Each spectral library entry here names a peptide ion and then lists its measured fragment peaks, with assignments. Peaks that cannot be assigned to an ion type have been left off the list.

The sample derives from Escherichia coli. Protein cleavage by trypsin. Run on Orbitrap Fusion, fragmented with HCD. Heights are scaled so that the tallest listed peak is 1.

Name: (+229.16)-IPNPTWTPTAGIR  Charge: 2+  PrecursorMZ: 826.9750
{158.092, 0.03} <y1-NH3>
{159.091, 0.04} <imm W>
{171.113, 0.02} <int GI>
{175.119, 0.18} <y1>
{199.107, 0.02} <int PT>
{212.102, 0.07} <int PN>
{416.259, 0.03} <y4>
{597.335, 0.05} <y6-NH3>
{614.361, 0.15} <y6>
{697.328, 0.02} <int PNPTWT>
{715.409, 0.05} <y7>
{752.454, 0.03} <b5>
{901.487, 0.08} <y8>
{1002.532, 0.04} <y9>
{1082.559, 0.03} <y10-NH3>
{1099.587, 0.22} <y10>
{1213.630, 0.06} <y11>
{1292.672, 0.03} <y12-H2O>
{1293.658, 0.03} <y12-NH3>
{1310.682, 1.00} <y12>
Confidence in the match: 99%

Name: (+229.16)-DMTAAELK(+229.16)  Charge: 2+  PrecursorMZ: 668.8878
{345.203, 0.89} <b1>
{376.282, 0.86} <y1>
{448.249, 0.23} <a2>
{476.244, 0.41} <b2>
{489.366, 0.58} <y2>
{549.297, 0.14} <a3>
{559.281, 0.06} <b3-H2O>
{577.292, 0.50} <b3>
{600.398, 0.04} <y3-H2O>
{618.409, 0.32} <y3>
{620.334, 0.14} <a4>
{630.318, 0.06} <b4-H2O>
{648.329, 0.56} <b4>
{659.882, 0.28} <prec-H2O^2>
{689.446, 0.41} <y4>
{691.371, 0.07} <a5>
{719.366, 0.54} <b5>
{760.483, 0.38} <y5>
{820.414, 0.17} <a6>
{830.397, 0.03} <b6-H2O>
{843.520, 0.03} <y6-H2O>
{848.409, 1.00} <b6>
{861.531, 0.36} <y6>
{933.497, 0.05} <a7>
{961.493, 0.39} <b7>
{992.572, 0.39} <y7>
Confidence in the match: 99%

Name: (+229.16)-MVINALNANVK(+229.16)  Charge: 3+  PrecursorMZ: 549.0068
{333.221, 0.02} <a1>
{359.255, 0.02} <y1-NH3>
{361.216, 0.11} <b1>
{376.281, 1.00} <y1>
{457.339, 0.02} <y2-H2O>
{460.285, 0.30} <b2>
{475.350, 0.45} <y2>
{572.366, 0.04} <y3-NH3>
{573.368, 0.21} <b3>
{589.393, 0.20} <y3>
{643.403, 0.02} <y4-NH3>
{659.416, 0.03} <a4>
{660.429, 0.10} <y4>
{687.411, 0.53} <b4>
{730.453, 0.06} <a5>
{757.446, 0.07} <y5-NH3>
{758.448, 0.50} <b5>
{774.472, 0.14} <y5>
{871.532, 0.08} <b6>
{1152.650, 0.02} <b9-H2O>
Confidence in the match: 99%

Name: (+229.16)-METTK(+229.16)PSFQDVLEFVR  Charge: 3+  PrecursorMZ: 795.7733
{120.081, 0.12} <imm F>
{158.092, 0.06} <y1-NH3>
{175.119, 0.45} <y1>
{257.161, 0.07} <y2-NH3>
{274.187, 0.05} <y2>
{333.222, 0.12} <a1>
{361.217, 0.19} <b1>
{404.229, 0.07} <y3-NH3>
{421.256, 0.26} <y3>
{460.219, 0.04} <int PSFQ>
{462.265, 0.07} <a2>
{490.260, 0.23} <b2>
{525.313, 0.58} <b5^2>
{550.299, 0.05} <y4>
{575.246, 0.11} <int PSFQD>
{591.307, 0.11} <b3>
{617.355, 0.10} <b7^2>
{663.382, 0.08} <y5>
{690.889, 0.08} <b8^2>
{692.355, 0.09} <b4>
{754.919, 0.09} <b9^2>
{755.420, 0.11} <b9^2 iso1>
{762.450, 0.50} <y6>
{789.768, 0.03} <prec-H2O^3>
{790.102, 0.17} <prec-NH3^3>
{812.432, 0.82} <b10^2>
{812.933, 1.00} <b10^2 iso1>
{847.472, 0.06} <y12^2>
{847.977, 0.12} <y12^2 iso1>
{861.966, 0.25} <b11^2>
{862.467, 0.40} <b11^2 iso1>
{877.477, 0.10} <y7>
{898.004, 0.04} <y13^2>
{898.505, 0.08} <y13^2 iso1>
{918.508, 0.13} <b12^2>
{919.009, 0.25} <b12^2 iso1>
{948.527, 0.07} <y14^2>
{983.029, 0.22} <b13^2>
{983.530, 0.47} <b13^2 iso1>
{1004.544, 0.04} <y15-NH3^2>
{1005.535, 0.07} <y8>
{1013.047, 0.06} <y15^2>
{1049.616, 0.05} <b5>
{1056.562, 0.04} <b14^2>
{1152.604, 0.07} <y9>
{1215.661, 0.05} <b7-H2O>
{1239.636, 0.06} <y10>
{1240.639, 0.07} <y10 iso1>
{1319.672, 0.04} <y11-NH3>
{1336.688, 0.53} <y11>
{1337.690, 0.60} <y11 iso1>
Confidence in the match: 99%

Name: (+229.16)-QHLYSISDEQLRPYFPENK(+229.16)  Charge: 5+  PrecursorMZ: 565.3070
{110.071, 0.07} <imm H>
{120.081, 0.83} <imm F>
{136.075, 0.39} <imm Y>
{199.107, 0.16} <int PE-CO>
{227.102, 0.23} <int PE>
{248.150, 0.23} <b2^2>
{304.692, 0.66} <b3^2>
{349.709, 0.11} <y4-H2O^2>
{350.200, 0.07} <y4-NH3^2>
{358.235, 0.16} <b1>
{358.713, 0.41} <y4^2>
{376.281, 0.55} <y1>
{386.224, 0.39} <b4^2>
{420.734, 0.65} <b5-H2O^2>
{429.740, 0.52} <b5^2>
{477.276, 0.16} <b2-H2O>
{490.324, 1.00} <y2>
{495.293, 0.81} <b2>
{527.293, 0.09} <int EQLR>
{567.305, 0.48} <b12^3>
{587.312, 0.15} <b8^2>
{599.656, 0.15} <b13^3>
{601.357, 0.14} <y3-H2O>
{608.378, 0.32} <b3>
{619.367, 0.43} <y3>
{651.833, 0.11} <b9^2>
{654.010, 0.12} <b14^3>
{688.394, 0.07} <y9-NH3^2>
{715.862, 0.08} <b10^2>
{716.419, 0.18} <y4>
{771.442, 0.11} <b4>
{840.463, 0.12} <b5-H2O>
{850.457, 0.15} <b12^2>
{858.473, 0.11} <b5>
{890.477, 0.07} <b13-NH3^2>
{980.512, 0.45} <b14^2>
Confidence in the match: 99%

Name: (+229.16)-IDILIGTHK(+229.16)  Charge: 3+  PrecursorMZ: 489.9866
{110.071, 1.00} <imm H>
{315.265, 0.04} <a1>
{343.260, 0.08} <b1>
{376.282, 0.32} <y1>
{392.750, 0.04} <y5^2>
{458.287, 0.74} <b2>
{543.376, 0.08} <a3>
{571.371, 0.97} <b3>
{656.460, 0.13} <a4>
{684.454, 0.90} <b4>
{784.493, 0.10} <y5>
Confidence in the match: 90%